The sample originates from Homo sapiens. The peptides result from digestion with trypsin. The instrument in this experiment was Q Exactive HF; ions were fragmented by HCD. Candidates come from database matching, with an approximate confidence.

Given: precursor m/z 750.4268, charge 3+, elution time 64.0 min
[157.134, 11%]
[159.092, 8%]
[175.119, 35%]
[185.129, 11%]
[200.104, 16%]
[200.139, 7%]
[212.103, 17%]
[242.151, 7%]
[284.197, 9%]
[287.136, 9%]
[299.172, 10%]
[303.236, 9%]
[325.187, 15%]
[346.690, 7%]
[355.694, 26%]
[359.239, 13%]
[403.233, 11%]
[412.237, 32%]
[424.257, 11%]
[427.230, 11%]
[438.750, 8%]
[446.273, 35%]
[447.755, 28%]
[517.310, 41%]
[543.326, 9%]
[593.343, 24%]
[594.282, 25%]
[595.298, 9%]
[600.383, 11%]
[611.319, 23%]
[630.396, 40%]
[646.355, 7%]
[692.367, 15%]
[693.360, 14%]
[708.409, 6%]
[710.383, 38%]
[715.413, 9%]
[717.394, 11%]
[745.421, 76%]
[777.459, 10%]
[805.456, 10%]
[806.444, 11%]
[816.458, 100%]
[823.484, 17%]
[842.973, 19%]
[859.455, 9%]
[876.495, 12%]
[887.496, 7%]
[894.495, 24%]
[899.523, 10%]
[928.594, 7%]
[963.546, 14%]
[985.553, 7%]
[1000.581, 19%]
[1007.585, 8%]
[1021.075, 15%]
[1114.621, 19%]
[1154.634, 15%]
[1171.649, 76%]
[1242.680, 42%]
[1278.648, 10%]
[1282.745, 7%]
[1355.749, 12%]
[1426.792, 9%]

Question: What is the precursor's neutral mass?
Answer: Applying (m/z − 1.00728) × 3 yields 2248.259 Da.

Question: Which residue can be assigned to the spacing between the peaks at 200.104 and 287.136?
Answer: Subtraction gives 87.032, which matches the residue mass of serine (S) (87.032).

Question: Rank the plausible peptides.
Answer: QASPNIVIALAGNK(prop)ADLASK(prop)R
Assignment confidence: strong

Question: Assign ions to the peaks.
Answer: internal IA-CO = 157.134 | y1 = 175.119 | internal IA = 185.129 | b2 = 200.104 | internal PN = 212.103 | internal LAG = 242.151 | internal VIA = 284.197 | b3 = 287.136 | internal NK(prop) = 299.172 | internal PNI = 325.187 | y2 = 359.239 | internal PNIV = 424.257 | internal AGNK(prop) = 427.230 | y3 = 446.273 | y4 = 517.310 | b6 = 611.319 | y5 = 630.396 | b7-H2O = 692.367 | b7-NH3 = 693.360 | b14-H2O++ = 708.409 | b7 = 710.383 | y6 = 745.421 | b8-H2O = 805.456 | b8-NH3 = 806.444 | y7 = 816.458 | b9-H2O = 876.495 | y8 = 1000.581 | b10 = 1007.585 | y9 = 1114.621 | y10 = 1171.649 | y11 = 1242.680 | y13 = 1426.792

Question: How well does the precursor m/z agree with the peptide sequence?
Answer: Expected m/z 750.4253; deviation +2.1 ppm.